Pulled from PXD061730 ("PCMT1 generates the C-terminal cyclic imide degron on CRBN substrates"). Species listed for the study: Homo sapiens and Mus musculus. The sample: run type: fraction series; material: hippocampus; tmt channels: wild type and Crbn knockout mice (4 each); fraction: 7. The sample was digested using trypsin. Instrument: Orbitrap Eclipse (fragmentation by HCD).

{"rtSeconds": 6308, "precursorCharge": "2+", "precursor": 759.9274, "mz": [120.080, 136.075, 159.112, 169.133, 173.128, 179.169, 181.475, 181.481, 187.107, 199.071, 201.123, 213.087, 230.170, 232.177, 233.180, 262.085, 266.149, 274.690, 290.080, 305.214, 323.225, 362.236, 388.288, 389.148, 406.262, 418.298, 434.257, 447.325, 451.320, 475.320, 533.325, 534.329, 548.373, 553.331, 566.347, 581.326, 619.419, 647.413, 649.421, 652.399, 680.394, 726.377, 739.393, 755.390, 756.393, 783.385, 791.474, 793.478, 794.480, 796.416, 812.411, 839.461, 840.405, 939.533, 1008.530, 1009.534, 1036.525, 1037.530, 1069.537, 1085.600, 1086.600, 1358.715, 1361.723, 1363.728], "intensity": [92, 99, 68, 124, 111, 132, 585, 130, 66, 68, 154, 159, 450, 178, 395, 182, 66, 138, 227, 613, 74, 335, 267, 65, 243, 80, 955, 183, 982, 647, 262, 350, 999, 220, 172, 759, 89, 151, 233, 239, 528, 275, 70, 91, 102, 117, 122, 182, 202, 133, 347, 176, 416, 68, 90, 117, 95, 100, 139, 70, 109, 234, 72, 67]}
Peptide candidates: {"[TMTpro]-EFVIC[Carbamidomethyl]DK[TMTpro]": 0.50, "[TMTpro]-EFVLC[Carbamidomethyl]DK[TMTpro]": 0.50}
Mass alone cannot separate the I and L versions.
Observed mass: 1517.840 Da
Fragment matches (top candidate):
mz,ion
120.08,imm(F)
305.21,whole tag
389.15,int. IC[Carbamidomethyl]D
406.26,a(1)
434.26,b(1)
451.32,y(1)
553.33,a(2)
566.35,y(2)
581.33,b(2)
652.40,a(3)
680.39,b(3)
726.38,y(3)
793.48,b(4)
839.46,y(4)
1085.60,y(6)